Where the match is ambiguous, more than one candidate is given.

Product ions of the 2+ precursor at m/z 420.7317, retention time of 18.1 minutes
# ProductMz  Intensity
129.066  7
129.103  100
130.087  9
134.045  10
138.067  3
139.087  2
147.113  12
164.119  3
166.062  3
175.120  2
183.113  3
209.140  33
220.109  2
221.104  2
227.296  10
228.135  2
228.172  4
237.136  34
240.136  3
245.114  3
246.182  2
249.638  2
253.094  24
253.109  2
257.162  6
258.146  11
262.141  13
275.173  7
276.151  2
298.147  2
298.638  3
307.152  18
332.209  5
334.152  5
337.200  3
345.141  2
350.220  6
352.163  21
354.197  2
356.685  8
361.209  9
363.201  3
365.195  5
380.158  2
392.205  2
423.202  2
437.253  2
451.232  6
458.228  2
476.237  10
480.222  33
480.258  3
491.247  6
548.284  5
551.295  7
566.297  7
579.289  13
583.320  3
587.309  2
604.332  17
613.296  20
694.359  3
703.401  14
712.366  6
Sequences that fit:
1. HVISEQK, high
Modified residues: none; Formula: C36H61N11O12; Calculated monoisotopic mass: 839.4501 Da; Mass error: -1.5 ppm; Matched intensity: 49%; Bond coverage: 6 of 6
Ion assignments: y(1)-H2O = 129.103, b(2) = 237.136, a(2) = 209.140, y(5) = 604.332, y(6) = 703.401, y(1) = 147.113, y(2)-NH3 = 258.146, y(1)-NH3 = 130.087, y(2) = 275.173, b(5) = 566.297, y(4) = 491.247, y(2)-H2O = 257.162, b(3) = 350.220, b(5)-H2O = 548.284, b(3)-H2O = 332.209, b(6) = 694.359, b(4) = 437.253, y(5)-NH3 = 587.309, SEQ internal = 345.141, ISEQ internal = 458.228

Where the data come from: Derived from Arabidopsis thaliana. Recorded for this sample: strain: Col-0; material: seedlings, 7-day-old; extract: streptavidin pull-down of biotinylated proteins, on-bead trypsin digest. Proteins were proteolysed with trypsin. Instrument: Orbitrap Exploris 480, HCD.